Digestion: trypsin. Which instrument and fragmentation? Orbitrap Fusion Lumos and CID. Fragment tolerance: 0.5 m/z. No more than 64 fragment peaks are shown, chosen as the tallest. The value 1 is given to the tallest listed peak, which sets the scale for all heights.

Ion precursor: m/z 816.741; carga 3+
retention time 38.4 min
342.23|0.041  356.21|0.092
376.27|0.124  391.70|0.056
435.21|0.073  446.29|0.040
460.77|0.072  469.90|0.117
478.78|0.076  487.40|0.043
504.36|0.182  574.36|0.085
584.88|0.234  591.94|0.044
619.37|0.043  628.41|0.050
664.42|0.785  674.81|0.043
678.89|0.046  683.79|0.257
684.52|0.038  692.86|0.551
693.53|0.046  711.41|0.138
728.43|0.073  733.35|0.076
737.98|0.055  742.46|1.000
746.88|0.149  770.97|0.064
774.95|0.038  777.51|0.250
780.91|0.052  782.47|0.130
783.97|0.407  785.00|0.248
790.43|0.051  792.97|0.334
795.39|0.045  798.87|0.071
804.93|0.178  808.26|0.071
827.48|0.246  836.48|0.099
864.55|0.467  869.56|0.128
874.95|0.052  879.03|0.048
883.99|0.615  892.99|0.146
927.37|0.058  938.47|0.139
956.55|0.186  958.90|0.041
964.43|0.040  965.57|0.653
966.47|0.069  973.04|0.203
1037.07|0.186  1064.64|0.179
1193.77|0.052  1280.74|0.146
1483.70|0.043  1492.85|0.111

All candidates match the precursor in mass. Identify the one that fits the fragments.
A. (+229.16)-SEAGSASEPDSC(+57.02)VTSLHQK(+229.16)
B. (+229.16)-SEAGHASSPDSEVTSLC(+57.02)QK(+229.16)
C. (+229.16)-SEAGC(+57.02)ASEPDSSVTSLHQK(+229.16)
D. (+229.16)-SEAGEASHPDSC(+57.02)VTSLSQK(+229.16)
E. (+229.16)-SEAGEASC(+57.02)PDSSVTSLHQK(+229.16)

Candidate B: (+229.16)-SEAGHASSPDSEVTSLC(+57.02)QK(+229.16).

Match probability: 0.99
Fragment annotation: {"b5++": 356.21, "y1+": 376.27, "b6++": 391.70, "b7++": 435.21, "b2+": 446.29, "b8-H2O++": 469.90, "b8++": 478.78, "y2-NH3+": 487.40, "y2+": 504.36, "b4+": 574.36, "b10++": 584.88, "b11-H2O++": 619.37, "b11++": 628.41, "y3+": 664.42, "b12-H2O++": 683.79, "b12++": 692.86, "b5+": 711.41, "b13-H2O++": 733.35, "y11-H2O++": 737.98, "b13++": 742.46, "y11++": 746.88, "y4+": 777.51, "b6+": 782.47, "b14-H2O++": 783.97, "y12++": 790.43, "b14++": 792.97, "b15-H2O++": 827.48, "b15++": 836.48, "y5+": 864.55, "b7+ or y14++": 869.56, "b16-H2O++": 883.99, "b16++": 892.99, "b8+": 956.55, "y6+": 965.57, "b17++": 973.04, "b18++": 1037.07, "y7+": 1064.64, "y8+": 1193.77, "y9+": 1280.74, "b13+": 1483.70, "y11+": 1492.85}